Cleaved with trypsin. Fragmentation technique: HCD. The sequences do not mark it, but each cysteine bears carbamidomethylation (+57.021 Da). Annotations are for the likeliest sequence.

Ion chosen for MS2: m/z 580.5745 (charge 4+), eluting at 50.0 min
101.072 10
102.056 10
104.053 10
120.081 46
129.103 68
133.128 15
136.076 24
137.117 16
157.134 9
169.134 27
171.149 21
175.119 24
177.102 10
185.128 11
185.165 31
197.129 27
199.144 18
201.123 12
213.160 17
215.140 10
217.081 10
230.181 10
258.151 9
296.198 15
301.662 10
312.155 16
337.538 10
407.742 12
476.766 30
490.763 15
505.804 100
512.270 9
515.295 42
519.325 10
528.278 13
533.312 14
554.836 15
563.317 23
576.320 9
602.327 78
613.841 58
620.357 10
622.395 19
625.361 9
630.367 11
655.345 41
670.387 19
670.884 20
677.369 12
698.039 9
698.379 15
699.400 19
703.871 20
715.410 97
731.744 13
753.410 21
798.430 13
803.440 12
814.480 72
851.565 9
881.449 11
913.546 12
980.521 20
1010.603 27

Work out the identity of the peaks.
y1 +R 175.119
y4 +PKD 515.295
y4^2+ 258.151
y5 +S 602.327
y5^2+ 301.662
y6 +L 715.410
y7 +V 814.480
y7^2+ 407.742
y8 +V 913.546
y9 +P 1010.603
y9^2+ 505.804
y9^3+ 337.538
y10^2+ +D 563.317
y11^2+ +T 613.841
y12^2+ +I 670.387
y18^3+ 698.039
b4 519.325
b8 980.521
b8^2+ 490.763
b11^2+ +ITD 655.345
b12^2+ +P 703.871
b13^2+ +V 753.410
y6-17 698.379
b5-18 630.367
prec-17^4+ 576.320
int PV-28 169.134
int VV-28 171.149
int VL-28 185.165
int PV 197.129
int VV 199.144
int LS 201.123
int VL 213.160
int IT 215.140
int TD 217.081
int PVV 296.198
int DPV 312.155
Q immonium 101.072
E immonium 102.056
F immonium 120.081
Y immonium 136.076
y12^2+ 13C 670.884

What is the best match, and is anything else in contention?
VKKYEQGFITDPVVLSPKDR
Estimated probability: 0.98
Alternative assignments: none close